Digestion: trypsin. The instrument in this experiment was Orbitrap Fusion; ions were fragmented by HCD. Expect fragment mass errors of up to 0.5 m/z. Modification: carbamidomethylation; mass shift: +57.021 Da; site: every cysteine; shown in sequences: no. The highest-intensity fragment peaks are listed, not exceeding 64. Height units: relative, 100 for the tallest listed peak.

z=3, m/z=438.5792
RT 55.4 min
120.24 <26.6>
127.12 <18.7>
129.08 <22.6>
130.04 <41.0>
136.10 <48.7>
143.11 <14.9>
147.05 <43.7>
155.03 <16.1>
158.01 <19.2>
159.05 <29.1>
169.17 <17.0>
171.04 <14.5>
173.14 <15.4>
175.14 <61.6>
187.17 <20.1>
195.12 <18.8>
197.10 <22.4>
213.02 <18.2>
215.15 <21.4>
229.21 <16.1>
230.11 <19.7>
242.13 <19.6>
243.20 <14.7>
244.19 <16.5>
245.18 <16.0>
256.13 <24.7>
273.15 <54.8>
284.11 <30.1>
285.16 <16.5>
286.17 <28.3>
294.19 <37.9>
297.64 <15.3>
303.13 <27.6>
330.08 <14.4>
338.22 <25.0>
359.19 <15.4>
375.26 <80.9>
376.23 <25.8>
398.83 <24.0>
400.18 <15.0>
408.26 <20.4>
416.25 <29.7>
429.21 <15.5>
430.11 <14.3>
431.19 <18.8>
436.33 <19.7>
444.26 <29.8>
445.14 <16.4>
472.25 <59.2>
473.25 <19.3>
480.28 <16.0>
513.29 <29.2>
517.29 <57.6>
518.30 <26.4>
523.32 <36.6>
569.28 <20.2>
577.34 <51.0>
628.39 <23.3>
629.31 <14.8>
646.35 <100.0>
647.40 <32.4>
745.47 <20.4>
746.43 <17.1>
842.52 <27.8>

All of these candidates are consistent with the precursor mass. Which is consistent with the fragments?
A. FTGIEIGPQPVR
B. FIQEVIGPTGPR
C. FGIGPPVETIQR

The answer is C.

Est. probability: 0.99
Fragment annotation: y1 175.14 | y2 303.13 | y3 416.25 | y4 517.29 | y5 646.35 | y6 745.47 | y7 842.52 | b4 375.26 | b5 472.25 | b6 569.28 | y2-NH3 286.17 | a5 444.26 | b4 isotope 376.23 | b5 isotope 473.25 | y4 isotope 518.30 | y5 isotope 647.40